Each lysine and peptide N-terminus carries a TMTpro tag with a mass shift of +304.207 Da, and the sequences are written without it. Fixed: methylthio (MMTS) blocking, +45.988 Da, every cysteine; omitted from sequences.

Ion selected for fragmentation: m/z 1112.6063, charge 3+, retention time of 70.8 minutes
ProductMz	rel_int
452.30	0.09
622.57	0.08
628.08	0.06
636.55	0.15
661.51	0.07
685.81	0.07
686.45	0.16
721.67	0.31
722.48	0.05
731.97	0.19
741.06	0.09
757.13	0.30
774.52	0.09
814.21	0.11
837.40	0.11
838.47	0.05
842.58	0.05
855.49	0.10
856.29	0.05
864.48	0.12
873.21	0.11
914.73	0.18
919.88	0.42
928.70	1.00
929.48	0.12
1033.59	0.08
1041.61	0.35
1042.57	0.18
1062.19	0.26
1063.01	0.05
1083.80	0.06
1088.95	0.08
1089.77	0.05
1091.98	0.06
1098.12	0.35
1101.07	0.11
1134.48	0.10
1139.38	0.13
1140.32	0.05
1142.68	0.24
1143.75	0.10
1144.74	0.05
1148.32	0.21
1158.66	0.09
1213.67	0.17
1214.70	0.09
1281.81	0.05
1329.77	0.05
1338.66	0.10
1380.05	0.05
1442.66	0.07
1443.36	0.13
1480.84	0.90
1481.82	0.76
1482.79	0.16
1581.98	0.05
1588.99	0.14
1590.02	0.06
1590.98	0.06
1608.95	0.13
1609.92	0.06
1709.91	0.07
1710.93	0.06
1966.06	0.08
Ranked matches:
1) FPSNSPVTHVAANTQPGLATPAVITVTANR [0.99]
PTMs: only the fixed ones | Elemental formula: C141[13C]7H240N40[15N]2O45 | Mass error: +0.4 ppm | Bonds covered: 16 of 29 | Protein: Lipopolysaccharide-responsive and beige-like anchor protein (LRBA, P50851) | Location: 2514-2543 | Precursor neutral mass: 3334.797 Da
Identified fragments:
928.70	b_15++
1480.84	y_15
1481.82	y_15 M+1
919.88	b_15-H2O++ or b_15-NH3++
1041.61	y_10
721.67	b_11++
757.13	b_12++
1062.19	b_18++
1142.68	y_11
1148.32	b_20++
731.97	y_15-H2O++
1042.57	y_10 M+1
1213.67	y_12
636.55	b_9++
1139.38	b_20-H2O++
1608.95	y_16
864.48	b_14++
814.21	b_13++
837.40	b_5
1338.66	b_24++
1134.48	b_8
855.49	y_17++ or y_8-H2O
1143.75	y_11 M+1
452.30	b_1
741.06	y_15++
774.52	y_7
1214.70	y_12 M+1
1966.06	y_20
1033.59	b_7
661.51	y_6
685.81	b_10++
1442.66	y_29++
838.47	b_5 M+1
1281.81	b_23++

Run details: Sample: Homo sapiens. Recorded for this sample: strain: neuroblastoma cell line expressing inducible ALK-BirA*; material: cells; extract: streptavidin pull-down of biotinylated proteins. The peptides result from digestion with trypsin. Mass spectrometer: Orbitrap Fusion Lumos. Fragmentation method: CID. MS2 resolution: low (0.5 m/z tolerance).